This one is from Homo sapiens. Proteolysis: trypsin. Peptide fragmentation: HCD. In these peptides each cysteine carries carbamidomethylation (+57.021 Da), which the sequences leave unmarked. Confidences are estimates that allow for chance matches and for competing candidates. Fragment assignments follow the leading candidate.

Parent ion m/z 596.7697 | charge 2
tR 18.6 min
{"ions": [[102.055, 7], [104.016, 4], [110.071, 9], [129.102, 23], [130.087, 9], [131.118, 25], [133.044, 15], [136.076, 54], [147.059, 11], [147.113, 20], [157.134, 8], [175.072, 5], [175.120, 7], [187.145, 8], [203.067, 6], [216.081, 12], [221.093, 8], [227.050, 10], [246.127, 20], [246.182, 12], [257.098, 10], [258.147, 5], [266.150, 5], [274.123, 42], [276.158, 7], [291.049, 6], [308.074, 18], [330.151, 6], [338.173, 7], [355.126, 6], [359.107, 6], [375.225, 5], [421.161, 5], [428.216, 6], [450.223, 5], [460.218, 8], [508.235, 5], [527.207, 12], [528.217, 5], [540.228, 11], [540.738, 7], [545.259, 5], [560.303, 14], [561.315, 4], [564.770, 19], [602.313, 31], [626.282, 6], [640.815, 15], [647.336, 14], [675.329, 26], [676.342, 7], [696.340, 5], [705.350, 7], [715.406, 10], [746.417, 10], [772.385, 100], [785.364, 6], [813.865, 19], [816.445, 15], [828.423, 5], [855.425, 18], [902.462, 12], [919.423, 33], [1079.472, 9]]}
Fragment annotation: 147.113 is y1 +K, 246.182 is y2 +V, 375.225 is y3 +E, 560.303 is y5 +AN, 675.329 is y6 +D, 338.173 is y6(2+), 772.385 is y7 +P, 919.423 is y8 +M[+15.9949], 460.218 is y8(2+), 540.228 is y9(2+) +C, 274.123 is b2 +LC, 421.161 is b3 +M[+15.9949], 129.102 is y1-H2O, 130.087 is y1-NH3, 855.425 is y8-CH4SO, 428.216 is y8-CH4SO(2+), 246.127 is a2, 564.770 is p-CH4SO(2+), 626.282 is int PDANEV, 102.055 is imm E, 133.044 is imm C(cam)
Top hit: LCM[+15.9949]PDANEVK - firm, 99%
Mods: oxidation on M3 | Backbone bonds with an ion: 8 of 9 | Protein match: Inositol polyphosphate 5-phosphatase OCRL (OCRL, Q01968) | Precursor neutral mass: 1191.525 Da